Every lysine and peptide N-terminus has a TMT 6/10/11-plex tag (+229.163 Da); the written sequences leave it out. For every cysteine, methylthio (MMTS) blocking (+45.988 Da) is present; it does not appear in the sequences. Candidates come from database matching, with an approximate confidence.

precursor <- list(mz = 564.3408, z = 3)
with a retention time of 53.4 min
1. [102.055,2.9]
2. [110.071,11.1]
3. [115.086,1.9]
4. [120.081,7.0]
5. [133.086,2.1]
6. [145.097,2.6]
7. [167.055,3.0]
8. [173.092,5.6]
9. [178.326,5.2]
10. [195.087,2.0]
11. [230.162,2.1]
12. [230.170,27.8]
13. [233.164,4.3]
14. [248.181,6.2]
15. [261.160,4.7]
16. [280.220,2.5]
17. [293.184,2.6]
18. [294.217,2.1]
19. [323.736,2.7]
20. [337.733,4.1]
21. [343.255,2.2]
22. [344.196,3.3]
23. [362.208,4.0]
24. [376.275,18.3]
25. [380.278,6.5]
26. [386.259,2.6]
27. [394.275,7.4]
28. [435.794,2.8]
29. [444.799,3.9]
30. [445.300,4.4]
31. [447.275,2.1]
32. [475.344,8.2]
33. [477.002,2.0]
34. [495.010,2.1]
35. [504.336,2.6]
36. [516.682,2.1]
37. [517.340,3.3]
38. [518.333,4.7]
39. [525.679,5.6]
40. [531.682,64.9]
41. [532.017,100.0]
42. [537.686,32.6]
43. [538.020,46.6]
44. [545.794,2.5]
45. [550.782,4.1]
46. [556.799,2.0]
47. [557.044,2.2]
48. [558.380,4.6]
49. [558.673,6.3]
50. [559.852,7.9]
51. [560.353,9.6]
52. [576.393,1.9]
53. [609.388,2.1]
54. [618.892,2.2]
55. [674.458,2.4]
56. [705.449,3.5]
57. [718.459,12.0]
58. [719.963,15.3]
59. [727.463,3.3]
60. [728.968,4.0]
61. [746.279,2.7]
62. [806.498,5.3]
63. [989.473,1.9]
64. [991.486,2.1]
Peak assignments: 376.28 y(1) +K, 475.34 y(2) +V, 294.22 b(1)(2+) +K, 674.46 b(2) +S, 337.73 b(2)(2+), 394.28 b(3)(2+) +I, 444.80 b(4)(2+) +T, 518.33 b(5)(2+) +F, 558.38 y(3)-98, 705.45 y(4)-98, 806.50 y(5)-98, 435.79 b(4)-18(2+), 559.85 b(6)-98(2+), 609.39 b(7)-98(2+), 531.68 parent-98(3+), 344.20 int ITF-18, 362.21 int ITF, 120.08 Imm-F, 230.17 tag ion, 445.30 b(4)(2+) M+1, 532.02 parent-98(3+) M+1, 560.35 b(6)-98(2+) M+1
Candidate peptides:
1. KSITFT[Phospho]VK (moderate, 65%)
2. KSIT[Phospho]FTVK (very weak, 30%)
Localization is not certain.
Protein: Titin (Ttn, A2ASS6) | Organism: Mus musculus

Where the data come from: The sample derives from Mus musculus. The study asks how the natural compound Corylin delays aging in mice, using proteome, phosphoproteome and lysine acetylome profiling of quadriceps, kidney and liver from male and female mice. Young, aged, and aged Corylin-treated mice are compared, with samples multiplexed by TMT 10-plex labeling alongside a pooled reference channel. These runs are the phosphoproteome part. The sample: strain: C57BL/6J; material: quadriceps muscle; extract: TiO2 phosphopeptide enrichment (acetyl-lysine flow-through); sex: female; mixed groups: young, aged, aged + Corylin, pooled reference. The peptides come from proteins digested with trypsin. For these measurements the instrument was Orbitrap Fusion Lumos.